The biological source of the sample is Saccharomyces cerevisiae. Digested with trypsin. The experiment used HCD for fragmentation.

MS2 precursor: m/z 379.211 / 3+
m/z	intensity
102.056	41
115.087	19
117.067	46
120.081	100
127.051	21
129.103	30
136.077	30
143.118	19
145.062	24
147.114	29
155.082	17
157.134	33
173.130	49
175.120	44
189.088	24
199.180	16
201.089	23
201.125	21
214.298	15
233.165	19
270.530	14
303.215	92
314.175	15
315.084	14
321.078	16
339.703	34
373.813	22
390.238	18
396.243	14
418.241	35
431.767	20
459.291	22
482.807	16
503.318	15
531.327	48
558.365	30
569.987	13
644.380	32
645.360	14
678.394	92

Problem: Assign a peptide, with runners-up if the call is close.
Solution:
1. GSEAIFLDKR (confidence 99%)

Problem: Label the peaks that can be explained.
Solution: 102.056 = immonium E; 117.067 = a2; 120.081 = immonium F; 127.051 = b2-H2O; 145.062 = b2; 175.120 = y1; 201.089 = EA internal; 303.215 = y2; 314.175 = EAI internal; 339.703 = y5²⁺; 396.243 = y6²⁺; 418.241 = y3; 431.767 = y7²⁺; 531.327 = y4; 678.394 = y5

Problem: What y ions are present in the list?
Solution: y1, y2, y3, y4, y5, y6 and y7.

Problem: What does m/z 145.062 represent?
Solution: m/z: 145.062 | Ion: b2 | Description: the first 2 residues (GS), charge 1+

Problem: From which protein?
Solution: Dynamin-like GTPase MGM1, mitochondrial (MGM1, P32266), residues 753 to 762.

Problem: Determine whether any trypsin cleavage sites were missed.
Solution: The missed-cleavage count is 1, with no cut after K9.